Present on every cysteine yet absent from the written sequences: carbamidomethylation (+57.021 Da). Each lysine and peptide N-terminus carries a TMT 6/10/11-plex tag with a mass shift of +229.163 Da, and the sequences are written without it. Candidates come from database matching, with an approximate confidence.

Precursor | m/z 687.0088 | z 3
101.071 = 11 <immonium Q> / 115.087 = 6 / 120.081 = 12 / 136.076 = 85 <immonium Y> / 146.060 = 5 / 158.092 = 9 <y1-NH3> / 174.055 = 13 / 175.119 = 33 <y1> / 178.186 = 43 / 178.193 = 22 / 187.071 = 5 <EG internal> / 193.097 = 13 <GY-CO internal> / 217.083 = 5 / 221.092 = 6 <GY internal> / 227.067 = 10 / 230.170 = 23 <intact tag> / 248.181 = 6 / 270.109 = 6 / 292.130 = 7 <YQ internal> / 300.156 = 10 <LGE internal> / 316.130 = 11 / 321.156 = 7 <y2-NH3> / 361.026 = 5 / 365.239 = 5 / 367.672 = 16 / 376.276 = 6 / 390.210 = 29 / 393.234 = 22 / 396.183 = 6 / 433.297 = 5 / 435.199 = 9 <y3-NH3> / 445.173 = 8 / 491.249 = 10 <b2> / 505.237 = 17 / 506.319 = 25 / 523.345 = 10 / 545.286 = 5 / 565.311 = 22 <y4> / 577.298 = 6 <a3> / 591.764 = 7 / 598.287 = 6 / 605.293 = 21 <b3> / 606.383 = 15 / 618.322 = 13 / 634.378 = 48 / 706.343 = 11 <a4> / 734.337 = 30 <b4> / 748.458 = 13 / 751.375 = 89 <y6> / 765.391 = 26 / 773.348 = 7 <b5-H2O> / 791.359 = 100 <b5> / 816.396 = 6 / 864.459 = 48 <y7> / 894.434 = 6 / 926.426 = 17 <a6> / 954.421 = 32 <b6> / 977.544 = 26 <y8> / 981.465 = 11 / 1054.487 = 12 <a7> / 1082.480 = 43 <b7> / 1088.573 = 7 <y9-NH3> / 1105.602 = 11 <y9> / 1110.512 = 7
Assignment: TCNEGYQLLGEINYR (confident, 99%)
PTMs: only the fixed ones
Explained intensity: 61%
Source protein: Complement factor H (CFH, P08603)
Location: 113-127
Organism: Homo sapiens

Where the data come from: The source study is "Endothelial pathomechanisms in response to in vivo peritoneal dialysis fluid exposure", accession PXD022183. Organism(s): Homo sapiens. Proteins were proteolysed with trypsin. MS/MS on Q Exactive, fragmentation by HCD.